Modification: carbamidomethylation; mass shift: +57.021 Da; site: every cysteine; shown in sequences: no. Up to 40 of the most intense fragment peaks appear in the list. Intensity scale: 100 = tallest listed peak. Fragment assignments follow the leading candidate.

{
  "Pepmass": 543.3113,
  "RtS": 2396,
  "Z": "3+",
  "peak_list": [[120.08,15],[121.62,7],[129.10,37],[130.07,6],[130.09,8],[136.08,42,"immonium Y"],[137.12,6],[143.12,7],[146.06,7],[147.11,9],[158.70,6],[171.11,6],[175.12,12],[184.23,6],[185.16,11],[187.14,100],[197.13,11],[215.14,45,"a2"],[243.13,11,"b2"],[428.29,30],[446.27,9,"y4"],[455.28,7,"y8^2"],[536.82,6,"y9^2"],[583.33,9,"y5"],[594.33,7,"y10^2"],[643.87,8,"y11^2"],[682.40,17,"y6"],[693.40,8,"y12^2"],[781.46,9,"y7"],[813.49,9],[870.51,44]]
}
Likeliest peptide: ELVVDYKVVHASRL
Reliability: high
PTMs: none | Monoisotopic mass: 1626.9093 Da | Error: +1.7 ppm | Bond coverage: 9 of 13 | Protein match: Translation initiation factor 5A-like N-terminal domain-containing protein (ASPBRDRAFT_29489, A0A1L9ULJ6) | Precursor neutral mass: 1626.912 Da

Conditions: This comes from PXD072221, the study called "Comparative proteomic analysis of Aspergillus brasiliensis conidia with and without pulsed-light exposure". The sample was taken from Aspergillus brasiliensis CBS 101740. Experimental condition: strain: CBS 101740; material: conidia; treatment: untreated control; dose: 0 J/cm2. Proteins were cut into peptides with trypsin. The instrument was Q Exactive HF.